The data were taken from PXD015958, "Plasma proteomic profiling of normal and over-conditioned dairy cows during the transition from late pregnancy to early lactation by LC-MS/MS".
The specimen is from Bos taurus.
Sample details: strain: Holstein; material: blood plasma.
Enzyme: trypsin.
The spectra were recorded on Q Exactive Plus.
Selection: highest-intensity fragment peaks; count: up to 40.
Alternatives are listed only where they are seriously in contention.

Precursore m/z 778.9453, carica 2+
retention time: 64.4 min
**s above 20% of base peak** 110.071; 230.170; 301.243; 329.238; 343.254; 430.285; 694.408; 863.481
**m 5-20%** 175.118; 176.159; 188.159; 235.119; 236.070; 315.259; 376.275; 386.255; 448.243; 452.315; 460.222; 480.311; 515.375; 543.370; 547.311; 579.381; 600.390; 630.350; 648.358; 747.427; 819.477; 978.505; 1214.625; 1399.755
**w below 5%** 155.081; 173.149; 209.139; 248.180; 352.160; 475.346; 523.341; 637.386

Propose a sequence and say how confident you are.
[TMT6plex]-LHVDPENFK[TMT6plex] - very strong, 99%

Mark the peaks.
  376.275 y1+
  523.341 y2+
  637.386 y3+
  863.481 y5+
  978.505 y6+
  1214.625 y8+
  343.254 b1+
  480.311 b2+
  579.381 b3+
  694.408 b4+
  315.259 a1+
  452.315 a2+
  352.160 internal HVD
  110.071 H immonium
  230.170 whole tag